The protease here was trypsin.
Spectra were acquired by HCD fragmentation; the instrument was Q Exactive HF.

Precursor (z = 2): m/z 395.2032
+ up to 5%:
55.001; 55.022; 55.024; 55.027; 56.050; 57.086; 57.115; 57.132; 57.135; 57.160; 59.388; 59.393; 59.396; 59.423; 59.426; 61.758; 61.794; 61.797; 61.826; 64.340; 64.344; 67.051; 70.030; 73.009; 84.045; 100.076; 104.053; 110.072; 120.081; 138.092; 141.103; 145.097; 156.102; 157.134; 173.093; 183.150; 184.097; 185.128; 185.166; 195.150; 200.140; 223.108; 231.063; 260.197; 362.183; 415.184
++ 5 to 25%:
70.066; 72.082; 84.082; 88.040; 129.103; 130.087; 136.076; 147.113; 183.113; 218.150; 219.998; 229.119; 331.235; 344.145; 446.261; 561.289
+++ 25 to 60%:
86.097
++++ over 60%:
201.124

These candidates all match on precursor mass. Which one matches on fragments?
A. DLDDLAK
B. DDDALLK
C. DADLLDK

A = DLDDLAK. Matched b and y fragment ions: 7 for A, 3 for B and 2 for C.

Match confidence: 0.98
Ion assignments: 84.082: K-NH3 immonium | 86.097: L/I immonium | 88.040: a1 | 129.103: y1-H2O | 130.087: y1-NH3 | 147.113: y1 | 157.134: int(LA-CO) | 185.128: int(LA) | 200.140: y2-H2O | 201.124: a2 | 218.150: y2 | 229.119: b2 | 231.063: int(DD) | 331.235: y3 | 344.145: b3 | 415.184: int(DDLA) | 446.261: y4 | 561.289: y5